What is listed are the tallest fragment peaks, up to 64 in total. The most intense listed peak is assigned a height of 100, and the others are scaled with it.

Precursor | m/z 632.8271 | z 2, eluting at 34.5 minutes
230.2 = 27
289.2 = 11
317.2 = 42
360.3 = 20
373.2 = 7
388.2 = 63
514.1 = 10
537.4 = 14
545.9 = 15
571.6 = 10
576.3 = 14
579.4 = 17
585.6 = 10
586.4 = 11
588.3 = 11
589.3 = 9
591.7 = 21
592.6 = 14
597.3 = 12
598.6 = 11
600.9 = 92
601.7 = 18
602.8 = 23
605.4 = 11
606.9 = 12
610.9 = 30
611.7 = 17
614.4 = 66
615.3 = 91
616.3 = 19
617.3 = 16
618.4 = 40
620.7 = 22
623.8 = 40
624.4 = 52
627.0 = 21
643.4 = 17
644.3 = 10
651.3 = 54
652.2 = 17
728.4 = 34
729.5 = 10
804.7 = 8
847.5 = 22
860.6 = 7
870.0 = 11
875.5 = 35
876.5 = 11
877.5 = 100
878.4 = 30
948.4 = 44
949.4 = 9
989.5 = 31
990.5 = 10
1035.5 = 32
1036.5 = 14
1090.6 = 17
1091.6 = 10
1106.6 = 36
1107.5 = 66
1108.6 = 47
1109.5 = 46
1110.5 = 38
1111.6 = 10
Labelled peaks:
a1	289.2
b1	317.2
a2	360.3
y3-NH3	373.2
b2	388.2
y4	537.4
b4	614.4
prec-H2O²⁺	623.8
y5	651.3
y5 13C	652.2
b5	728.4
b5 13C	729.5
b6	875.5
b6 13C	876.5
y7	877.5
y7 13C	878.4
y8	948.4
y8 13C	949.4
b7	989.5
b7 13C	990.5
b8	1090.6
b8 13C	1091.6
Interpretation: [TMT6plex]-SAPENFNTR 99%
Chemical formula: C51[13C]4H86N15[15N]O18; Calculated monoisotopic mass: 1263.6411 Da; Explained intensity: 40%; Bonds covered: 7 of 8; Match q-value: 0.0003; Protein match: Glypican-6 (Gpc6, Q9R087); Residues: 355-363; Precursor neutral mass: 1263.640 Da; Order not shown by the fragments: P3-E4

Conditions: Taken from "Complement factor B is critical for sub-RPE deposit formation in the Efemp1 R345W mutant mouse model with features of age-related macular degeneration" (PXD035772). Material from Mus musculus was analysed. enzyme=trypsin. The measurements used Orbitrap Fusion Lumos as the mass spectrometer and CID for fragmentation. Fragment tolerance: 0.5 m/z.